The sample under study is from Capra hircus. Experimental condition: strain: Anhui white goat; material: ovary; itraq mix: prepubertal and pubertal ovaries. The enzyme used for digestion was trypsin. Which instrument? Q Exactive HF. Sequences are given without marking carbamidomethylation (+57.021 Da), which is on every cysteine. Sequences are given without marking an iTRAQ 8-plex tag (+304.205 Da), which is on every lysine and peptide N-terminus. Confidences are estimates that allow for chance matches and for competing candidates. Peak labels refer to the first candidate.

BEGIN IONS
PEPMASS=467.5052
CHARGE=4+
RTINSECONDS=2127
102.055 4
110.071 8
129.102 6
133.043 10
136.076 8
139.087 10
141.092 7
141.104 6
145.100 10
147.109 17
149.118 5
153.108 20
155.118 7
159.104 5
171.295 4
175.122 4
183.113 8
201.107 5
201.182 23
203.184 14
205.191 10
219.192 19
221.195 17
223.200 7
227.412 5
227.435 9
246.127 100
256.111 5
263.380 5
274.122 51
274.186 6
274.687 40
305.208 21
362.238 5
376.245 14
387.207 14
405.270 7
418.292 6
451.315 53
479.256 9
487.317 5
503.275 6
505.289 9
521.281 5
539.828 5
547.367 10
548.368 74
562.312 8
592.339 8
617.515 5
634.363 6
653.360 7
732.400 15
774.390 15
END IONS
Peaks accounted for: 451.32 [y1+], 548.37 [y2+], 274.69 [y2++], 376.25 [b1+], 505.29 [b2+], 562.31 [b3+], 774.39 [b5+], 102.06 [immonium E], 305.21 [whole tag]
Leading candidate: AEGPDM[+15.9949]AVDLPK
Posterior probability: 99%
Competing matches: none close
Modifications: oxidation on M6; Chemical formula: C67[13C]14H135N19[15N]2O26S; Monoisotopic mass: 1866.0018 Da; Backbone bonds with an ion: 6 of 11; Neutral mass: 1865.992 Da; Residues the ladder does not order: P4-D5, M6-L10